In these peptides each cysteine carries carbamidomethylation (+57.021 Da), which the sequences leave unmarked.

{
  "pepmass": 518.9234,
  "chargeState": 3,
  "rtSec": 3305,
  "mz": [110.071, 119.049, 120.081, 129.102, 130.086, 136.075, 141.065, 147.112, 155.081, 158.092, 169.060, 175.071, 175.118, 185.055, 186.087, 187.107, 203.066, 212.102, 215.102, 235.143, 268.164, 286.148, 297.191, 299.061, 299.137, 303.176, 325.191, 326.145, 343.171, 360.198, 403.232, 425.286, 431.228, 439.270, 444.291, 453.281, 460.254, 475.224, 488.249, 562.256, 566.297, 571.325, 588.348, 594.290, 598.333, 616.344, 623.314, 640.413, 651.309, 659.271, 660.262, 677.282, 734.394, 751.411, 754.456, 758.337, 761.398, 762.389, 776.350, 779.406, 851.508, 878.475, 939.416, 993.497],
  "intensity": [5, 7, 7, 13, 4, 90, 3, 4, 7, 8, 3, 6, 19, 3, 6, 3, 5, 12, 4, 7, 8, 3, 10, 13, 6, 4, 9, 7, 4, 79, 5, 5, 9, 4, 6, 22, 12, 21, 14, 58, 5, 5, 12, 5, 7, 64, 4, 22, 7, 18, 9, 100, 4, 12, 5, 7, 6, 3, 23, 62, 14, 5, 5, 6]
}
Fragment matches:
ion	m/z
y1 +R	175.118
y2 +Q	303.176
y3 +G	360.198
y4 +D	475.224
y5 +S	562.256
y6 +D	677.282
y7 +V	776.350
y8 +Y	939.416
b5	453.281
b6 +Y	616.344
b7 +Y	779.406
b8 +V	878.475
b9 +D	993.497
y1-NH3	158.092
y2-NH3	286.148
y3-NH3	343.171
y6-H2O	659.271
y6-NH3	660.262
y7-H2O	758.337
b6-H2O	598.333
b7-H2O	761.398
b8-NH3 2+	431.228
b9-H2O 2+	488.249
a5	425.286
a6	588.348
a7	751.411
int(GP)	155.081
int(DS-CO)	175.071
int(DS-H2O)	185.055
int(GQ)	186.087
int(VD-CO)	187.107
int(DS)	203.066
int(GPG)	212.102
int(VD)	215.102
int(PGL)	268.164
int(PGLYY)	594.290
imm(Y)	136.075
Rank 1: KGPGLYYVDSDGQR
Confidence in the match: firm, 99%
Not ruled out: n/a
Modified residues: none | Chemical formula: C68H103N19O23 | Calculated monoisotopic mass: 1553.7474 Da | Mass error: +0.6 ppm | Explained intensity: 79% | Bond coverage: 9 of 13 | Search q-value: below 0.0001 | Protein match: Proteasome subunit beta (MEDL_25257, A0A8S3RX24) | Position in protein: 175-188 | Residues the ladder does not order: K1-L5

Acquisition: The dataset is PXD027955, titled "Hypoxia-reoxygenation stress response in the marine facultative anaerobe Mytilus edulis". Origin (species): Mytilus edulis. The sample: material: digestive gland mitochondria; extract: phosphoprotein enrichment; treatment: hypoxia-reoxygenation (10 min anoxia, 15 min reoxygenation). Digested with trypsin. The instrument was Q Exactive.